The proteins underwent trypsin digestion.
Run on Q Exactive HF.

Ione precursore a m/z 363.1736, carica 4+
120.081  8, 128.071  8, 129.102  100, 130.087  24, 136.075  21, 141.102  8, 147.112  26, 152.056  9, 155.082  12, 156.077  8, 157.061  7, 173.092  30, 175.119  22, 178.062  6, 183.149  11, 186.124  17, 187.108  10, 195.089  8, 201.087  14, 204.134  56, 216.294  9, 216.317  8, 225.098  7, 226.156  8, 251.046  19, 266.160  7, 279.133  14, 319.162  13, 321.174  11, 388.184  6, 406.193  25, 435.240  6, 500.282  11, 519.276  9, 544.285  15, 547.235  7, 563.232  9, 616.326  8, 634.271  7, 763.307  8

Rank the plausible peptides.
AESNSHHAPLSDGK - secure

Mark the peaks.
  129.102 y1-18
  130.087 y1-17
  147.112 y1
  173.092 a2
  186.124 y2-18
  187.108 y2-17
  195.089 y4-17(2+)
  201.087 b2
  204.134 y2
  319.162 y3
  388.184 y11(3+)
  406.193 y4
  519.276 y5
  616.326 y6
  763.307 b7

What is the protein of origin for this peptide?
Ribonuclease mitogillin (mitF, P67875, Aspergillus fumigatus), residues 56 to 69; number of other genes with the same peptide: 4.

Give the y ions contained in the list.
y1, y2, y3, y4, y5, y6 and y11.